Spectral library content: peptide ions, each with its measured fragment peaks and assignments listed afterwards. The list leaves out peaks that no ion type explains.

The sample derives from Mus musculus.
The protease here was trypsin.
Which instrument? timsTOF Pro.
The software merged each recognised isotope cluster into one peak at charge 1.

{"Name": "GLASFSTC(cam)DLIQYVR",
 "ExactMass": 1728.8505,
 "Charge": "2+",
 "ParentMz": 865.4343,
 "mzs": [262.085,322.141,329.179,437.249,565.309,575.283,584.289,678.389,791.475,906.496,1048.507,1052.480,1066.539,1167.584,1237.608,1254.619,1401.697,1488.731,1729.849],
 "intensities": [7,8,12,25,46,11,6,42,47,15,7,9,60,59,6,100,7,19,13],
 "annotation": ["internal TC(cam)","internal SFS","b4","y3","y4","y9-H2O^2+","y9^2+","y5","y6","y7","y8-H2O","b10","y8","y9","y10-NH3","y10","y11","y12","prec"]}
Confidence: near certain, 99%